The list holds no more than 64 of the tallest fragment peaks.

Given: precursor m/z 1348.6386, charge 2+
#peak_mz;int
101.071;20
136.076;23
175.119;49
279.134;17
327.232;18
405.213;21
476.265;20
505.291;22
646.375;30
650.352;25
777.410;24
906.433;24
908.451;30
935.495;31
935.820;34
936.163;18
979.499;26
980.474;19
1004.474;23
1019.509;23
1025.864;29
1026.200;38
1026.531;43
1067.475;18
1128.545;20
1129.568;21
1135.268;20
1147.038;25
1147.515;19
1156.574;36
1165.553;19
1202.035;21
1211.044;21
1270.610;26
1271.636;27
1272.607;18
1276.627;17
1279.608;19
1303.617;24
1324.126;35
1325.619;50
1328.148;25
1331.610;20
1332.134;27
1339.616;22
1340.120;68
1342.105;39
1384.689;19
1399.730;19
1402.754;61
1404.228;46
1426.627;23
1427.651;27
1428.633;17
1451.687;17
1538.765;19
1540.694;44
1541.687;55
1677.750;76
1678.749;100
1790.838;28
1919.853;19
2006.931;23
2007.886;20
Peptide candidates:
  YLQSAQSQIHNTC[Carbamidomethyl]WAMMGLMAVR (very strong)
Mods: carbamidomethylation on C13 | Formula: C115H182N34O33S4 | Calculated monoisotopic mass: 2695.2491 Da | Mass error: +5.0 ppm | Explained intensity: 48% | Protein match: Lanosterol synthase (LSS, P48449) | Protein's organism: Homo sapiens | Order taken from the database: Y1-Q3, S4-A5, Q6-Q8, G18-L19, M20-V22
Ions assigned: {"y1 +R": 175.119, "y4 +MAV": 476.265, "y6 +GL": 646.375, "y7 +M": 777.410, "y8 +M": 908.451, "y9 +A": 979.499, "y10 +W": 1165.553, "y11 +C[Carbamidomethyl]": 1325.619, "y12 +T": 1426.627, "y13 +N": 1540.694, "y14 +H": 1677.750, "y15 +I": 1790.838, "y18²⁺ +QSQ": 1067.475, "b3 +YLQ": 405.213, "b8": 906.433, "b9 +I": 1019.509, "b10 +H": 1156.574, "b11 +N": 1270.610, "b16": 1919.853, "y21-NH3²⁺": 1202.035, "precursor-H2O²⁺": 1339.616, "precursor-NH3²⁺": 1340.120, "Q immonium": 101.071, "Y immonium": 136.076, "y13 M+1": 1541.687, "y14 M+1": 1678.749}

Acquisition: organism=Homo sapiens. Conditions of this sample: extract: whole proteome; method: triplex SILAC (light/medium/heavy), basic reversed-phase fractionation, Q Exactive; silac mix: light DMSO, medium lenalidomide 1 uM, heavy lenalidomide 10 uM; fraction: 10. Proteins were subjected to digestion with trypsin. Fragmentation technique: HCD.